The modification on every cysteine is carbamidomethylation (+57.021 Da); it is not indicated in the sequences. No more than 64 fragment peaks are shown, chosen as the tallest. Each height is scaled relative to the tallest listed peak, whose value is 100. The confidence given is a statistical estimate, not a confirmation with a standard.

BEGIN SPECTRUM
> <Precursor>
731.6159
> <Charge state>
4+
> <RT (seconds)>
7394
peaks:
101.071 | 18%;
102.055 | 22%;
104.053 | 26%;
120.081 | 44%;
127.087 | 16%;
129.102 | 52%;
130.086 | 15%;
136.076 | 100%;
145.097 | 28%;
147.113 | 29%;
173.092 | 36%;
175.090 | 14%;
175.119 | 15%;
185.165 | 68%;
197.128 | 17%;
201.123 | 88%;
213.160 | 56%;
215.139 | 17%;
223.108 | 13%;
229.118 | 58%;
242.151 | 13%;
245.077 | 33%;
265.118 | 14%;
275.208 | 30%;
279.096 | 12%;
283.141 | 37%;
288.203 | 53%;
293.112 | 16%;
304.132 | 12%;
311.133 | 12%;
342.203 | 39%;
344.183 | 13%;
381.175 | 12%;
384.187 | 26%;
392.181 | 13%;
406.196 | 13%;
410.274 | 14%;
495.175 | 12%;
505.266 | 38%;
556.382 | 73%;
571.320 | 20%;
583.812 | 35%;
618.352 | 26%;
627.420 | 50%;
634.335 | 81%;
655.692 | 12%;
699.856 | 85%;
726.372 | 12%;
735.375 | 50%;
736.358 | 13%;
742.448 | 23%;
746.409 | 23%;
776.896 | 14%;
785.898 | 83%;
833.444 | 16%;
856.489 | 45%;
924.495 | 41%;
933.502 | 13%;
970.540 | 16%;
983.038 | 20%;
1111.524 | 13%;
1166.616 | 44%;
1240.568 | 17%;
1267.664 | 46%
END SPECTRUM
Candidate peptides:
- IVEYLQSYDEITAMTGD(-h2o)GVNDAPALKK | strong
PTMs: dehydration on D17; Formula: C129H203N31O44S; Calculated monoisotopic mass: 2922.4321 Da; Precursor error: +0.8 ppm; Intensity explained: 82%; Bonds covered: 19 of 26; From protein: Sarcoplasmic/endoplasmic reticulum calcium ATPase 1 (Atp2a1, Q8R429); Location: 687-713; Taxon: Mus musculus; Neutral mass: 2922.434 Da; Residues whose order the peaks leave open: I1-V2, Y8-D9, G16-V19, P23-L25
What each peak is: 101.071: Imm-Q, 102.055: Imm-E, 104.053: Imm-M, 129.102: y1-H2O, 130.086: y1-NH3, 136.076: Imm-Y, 145.097: int. TA-CO, 147.113: y1, 173.092: int. TA, 185.165: a2, 197.128: int. IT-H2O, 201.123: int. VE-CO, 213.160: b2, 215.139: int. IT, 229.118: int. VE, 242.151: int. LQ, 245.077: int. DE, 265.118: int. EY-CO, 275.208: y2, 279.096: int. YD, 293.112: int. EY, 304.132: int. TAM, 311.133: int. GD(-h2o)GV, 342.203: b3, 344.183: int. EIT, 392.181: int. VEY, 406.196: int. EYL, 410.274: int. PALK, 495.175: int. SYDE, 505.266: b4, 556.382: y5, 583.812: y12(2+), 618.352: b5, 627.420: y6, 634.335: y13(2+), 699.856: y14(2+), 726.372: y15-H2O(2+), 735.375: y15(2+), 742.448: y7, 746.409: b6, 776.896: y16-H2O(2+), 785.898: y16(2+), 833.444: b7, 856.489: y8, 1111.524: b9, 1166.616: y12, 1240.568: b10, 1267.664: y13

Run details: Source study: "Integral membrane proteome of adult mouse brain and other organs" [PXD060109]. The sample analysed here came from Mus musculus. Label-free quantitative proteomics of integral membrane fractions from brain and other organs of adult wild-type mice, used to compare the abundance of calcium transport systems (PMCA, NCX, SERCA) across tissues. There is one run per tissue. The sample: genotype: wild type; material: skeletal muscle; extract: integral membrane fraction (carbonate-extracted); time: adult. Digestion of the proteins employed trypsin.